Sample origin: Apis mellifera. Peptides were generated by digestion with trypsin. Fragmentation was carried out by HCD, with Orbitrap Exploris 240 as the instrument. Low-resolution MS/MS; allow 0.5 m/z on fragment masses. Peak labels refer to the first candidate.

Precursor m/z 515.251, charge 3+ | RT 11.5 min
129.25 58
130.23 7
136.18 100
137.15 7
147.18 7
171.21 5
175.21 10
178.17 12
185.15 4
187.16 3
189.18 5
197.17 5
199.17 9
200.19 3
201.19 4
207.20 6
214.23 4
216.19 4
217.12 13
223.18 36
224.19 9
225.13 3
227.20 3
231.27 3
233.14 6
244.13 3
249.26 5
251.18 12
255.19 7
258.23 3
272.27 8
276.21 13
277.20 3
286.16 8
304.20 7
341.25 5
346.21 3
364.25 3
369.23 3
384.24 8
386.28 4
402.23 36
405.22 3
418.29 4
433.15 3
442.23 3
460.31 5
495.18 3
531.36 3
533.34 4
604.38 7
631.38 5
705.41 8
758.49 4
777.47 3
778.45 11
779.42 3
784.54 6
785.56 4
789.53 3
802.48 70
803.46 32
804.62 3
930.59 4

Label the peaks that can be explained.
175.21 -> y1; 272.27 -> y2; 460.31 -> y4; 604.38 -> y6; 705.41 -> y7; 802.48 -> y8; 930.59 -> y9; 251.18 -> b2; 255.19 -> y2-NH3; 233.14 -> b2-H2O; 223.18 -> a2; 136.18 -> Imm-Y; 803.46 -> y8+i

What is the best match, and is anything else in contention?
YSESFKPTGSSTPR
Estimated confidence: 0.99

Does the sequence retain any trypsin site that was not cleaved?
The peptide contains none.

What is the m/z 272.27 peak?
m/z: 272.27 | Ion: y2 | Description: the last 2 residues (PR), charge 1+

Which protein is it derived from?
SAFB-like transcription modulator (LOC409788, A0A7M7LP27), residues 768 to 781.